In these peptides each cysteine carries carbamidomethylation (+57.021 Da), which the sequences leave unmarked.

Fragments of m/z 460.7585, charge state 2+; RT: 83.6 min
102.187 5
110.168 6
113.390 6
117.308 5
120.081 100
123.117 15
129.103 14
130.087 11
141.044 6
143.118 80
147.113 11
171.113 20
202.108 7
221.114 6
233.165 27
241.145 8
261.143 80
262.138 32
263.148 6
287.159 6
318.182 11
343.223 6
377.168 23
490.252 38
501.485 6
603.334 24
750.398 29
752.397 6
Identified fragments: 147.11: y1+ +K, 262.14: y2+ +D, 377.17: y3+ +D, 490.25: y4+ +I, 603.33: y5+ +I, 750.40: y6+ +F, 171.11: b2+ +GL, 318.18: b3+ +F, 129.10: y1-H2O+, 130.09: y1-NH3+, 143.12: a2+, 120.08: imm. F
Top hit: GLFIIDDK - 65% or GLFLIDDK - 30%
Precursor neutral mass: 919.502 Da

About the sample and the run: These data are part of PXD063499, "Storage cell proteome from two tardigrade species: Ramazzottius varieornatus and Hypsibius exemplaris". Species in the dataset: Ramazzottius varieornatus and Hypsibius exemplaris. Experimental condition: material: storage cells; treatment: starved 48 h. Protease for the digest: trypsin. Mass spectrometer: Orbitrap Exploris 480. Fragmentation method: HCD.